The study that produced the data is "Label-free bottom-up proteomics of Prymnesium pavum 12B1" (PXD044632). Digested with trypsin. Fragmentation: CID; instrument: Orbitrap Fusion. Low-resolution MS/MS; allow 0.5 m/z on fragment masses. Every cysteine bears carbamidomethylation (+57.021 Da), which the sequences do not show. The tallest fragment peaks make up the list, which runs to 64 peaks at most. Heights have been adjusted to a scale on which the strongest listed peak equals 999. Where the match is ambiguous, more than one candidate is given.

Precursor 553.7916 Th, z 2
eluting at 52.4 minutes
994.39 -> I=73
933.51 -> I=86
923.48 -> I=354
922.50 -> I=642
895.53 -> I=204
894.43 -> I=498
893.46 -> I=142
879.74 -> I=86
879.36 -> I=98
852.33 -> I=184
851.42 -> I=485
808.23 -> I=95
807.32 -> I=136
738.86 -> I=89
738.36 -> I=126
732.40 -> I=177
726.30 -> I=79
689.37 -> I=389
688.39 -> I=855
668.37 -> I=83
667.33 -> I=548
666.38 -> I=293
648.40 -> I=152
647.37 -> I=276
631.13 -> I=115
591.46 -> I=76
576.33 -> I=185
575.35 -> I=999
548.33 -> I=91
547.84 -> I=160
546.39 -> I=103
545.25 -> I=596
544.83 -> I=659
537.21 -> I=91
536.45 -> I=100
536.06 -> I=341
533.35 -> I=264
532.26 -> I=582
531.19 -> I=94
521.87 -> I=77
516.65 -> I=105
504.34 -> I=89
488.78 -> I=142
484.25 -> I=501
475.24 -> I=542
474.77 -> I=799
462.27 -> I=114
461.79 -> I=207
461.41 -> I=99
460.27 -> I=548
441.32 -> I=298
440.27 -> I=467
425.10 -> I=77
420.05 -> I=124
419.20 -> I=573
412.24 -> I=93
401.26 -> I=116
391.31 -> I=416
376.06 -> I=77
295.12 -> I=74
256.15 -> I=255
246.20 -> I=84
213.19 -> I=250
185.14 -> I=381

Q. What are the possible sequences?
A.
#1 IAAYIDPSTR	0.99

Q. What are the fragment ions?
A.
185.14  b_2
256.15  b_3
401.26  b_4-H2O
419.20  b_4
420.05  b_4 13C
460.27  y_4
461.41  y_4 13C
461.79  y_8^2
504.34  a_5
532.26  b_5
533.35  b_5 13C
544.83  p-H2O^2
575.35  y_5
576.33  y_5 13C
647.37  b_6
648.40  b_6 13C
688.39  y_6
689.37  y_6 13C
726.30  b_7-H2O
851.42  y_7
852.33  y_7 13C
922.50  y_8
923.48  y_8 13C

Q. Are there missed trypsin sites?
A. It has none.

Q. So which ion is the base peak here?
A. The ion observed at m/z 575.35 is y_5. It represents the last 5 residues (DPSTR), charge 1+.

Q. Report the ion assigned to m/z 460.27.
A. For m/z 460.27, the assignment is y_4: the last 4 residues (PSTR), charge 1+.

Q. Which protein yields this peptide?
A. Protein kinase domain-containing protein (AB1Y20_016196, A0AB34IFN7), residues 465 to 474.